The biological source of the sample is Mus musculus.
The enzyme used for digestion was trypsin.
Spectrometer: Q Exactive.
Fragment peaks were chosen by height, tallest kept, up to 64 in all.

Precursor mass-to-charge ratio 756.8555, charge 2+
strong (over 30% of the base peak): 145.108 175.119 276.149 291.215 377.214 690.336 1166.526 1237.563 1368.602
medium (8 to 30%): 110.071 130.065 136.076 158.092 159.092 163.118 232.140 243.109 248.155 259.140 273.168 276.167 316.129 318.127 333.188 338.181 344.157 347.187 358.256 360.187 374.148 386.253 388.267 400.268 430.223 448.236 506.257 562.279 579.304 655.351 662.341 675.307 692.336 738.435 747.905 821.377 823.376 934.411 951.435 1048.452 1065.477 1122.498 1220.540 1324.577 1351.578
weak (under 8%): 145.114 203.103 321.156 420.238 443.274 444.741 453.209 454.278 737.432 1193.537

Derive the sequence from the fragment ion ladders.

Neutral precursor mass: 1511.696 Da, from m/z 756.8555 at charge 2+.

y series, C-terminal residue first, counted from water plus a proton (19.018):
y1 175.119: +156.101 = R
y2 276.167: +101.048 = T
y3 377.214: +101.047 = T
y4 506.257: +129.043 = E
y5 692.336: +186.079 = W
y6 823.376: +131.040 = M
y7 951.435: +128.059 = Q
y8 1065.477: +114.042 = N
y9 1166.526: +101.049 = T
Gap between the last y ion and the whole peptide (MH+): 346.18 = a mass that would fit A + M, or D + S, or T + T, after taking off the terminal +144.10

Take a proton (1.007) as the start and read the b series from the N-terminus:
b1 276.149: +275.142 = M with the terminal +144.10
b2 347.187: +71.038 = A
b3 448.236: +101.049 = T
b4 562.279: +114.043 = N
b5 690.336: +128.057 = Q
b6 821.377: +131.041 = M

Sequence matched: (itraq4)-MATNQMWETTR (theoretical mass 1511.698 Da).

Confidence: 0.99
Marked peaks:
y1	175.119
cleaved tag	145.108
b5	690.336
b1	276.149
y3	377.214
y9	1166.526
y8	1065.477
y5	692.336
a1	248.155
y1-NH3	158.092
immonium W	159.092
y6	823.376
internal NQ	243.109
b6	821.377
b4	562.279
y2-NH3	259.140
b2	347.187
y3-NH3	360.187
y7	951.435
b3-H2O	430.223
y4	506.257
y2	276.167
y7-NH3	934.411
internal WE	316.129
internal TNQ	344.157
internal MW	318.127
b3	448.236
y5-NH3	675.307
internal NQM	374.148
y8-NH3	1048.452
a5	662.341
a3	420.238
internal TT	203.103